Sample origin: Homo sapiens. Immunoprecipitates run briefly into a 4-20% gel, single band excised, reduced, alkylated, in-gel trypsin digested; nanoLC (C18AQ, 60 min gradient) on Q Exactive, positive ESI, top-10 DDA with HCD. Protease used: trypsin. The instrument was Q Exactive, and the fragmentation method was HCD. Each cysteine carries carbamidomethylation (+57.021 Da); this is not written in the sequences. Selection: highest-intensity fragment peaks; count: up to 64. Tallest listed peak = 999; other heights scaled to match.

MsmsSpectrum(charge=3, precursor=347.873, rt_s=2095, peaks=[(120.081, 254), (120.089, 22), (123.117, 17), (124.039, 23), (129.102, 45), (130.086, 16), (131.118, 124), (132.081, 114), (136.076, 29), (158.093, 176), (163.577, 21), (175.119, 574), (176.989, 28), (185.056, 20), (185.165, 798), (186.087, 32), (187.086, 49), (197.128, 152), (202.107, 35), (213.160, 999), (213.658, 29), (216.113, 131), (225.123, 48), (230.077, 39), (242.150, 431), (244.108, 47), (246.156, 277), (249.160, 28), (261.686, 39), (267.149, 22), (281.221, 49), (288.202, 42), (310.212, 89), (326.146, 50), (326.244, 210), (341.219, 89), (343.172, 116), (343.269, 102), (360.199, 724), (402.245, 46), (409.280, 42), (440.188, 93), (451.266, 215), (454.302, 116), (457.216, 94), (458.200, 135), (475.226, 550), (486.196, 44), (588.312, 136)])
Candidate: IVLQIDNAR
Estimated probability: 99%
Mods: none
Molecular formula: C45H80N14O14
Share of listed intensity explained: 73%
Backbone bonds with an ion: 7 of 8
Identified fragments: 158.093 y1-NH3 | 175.119 y1 | 185.165 a2 | 186.087 internal-NA | 213.160 b2 | 230.077 internal-DN | 242.150 internal-LQ | 246.156 y2 | 326.244 b3 | 341.219 internal-VLQ | 343.172 y3-NH3 | 360.199 y3 | 454.302 b4 | 457.216 y4-H2O | 458.200 y4-NH3 | 475.226 y4 | 588.312 y5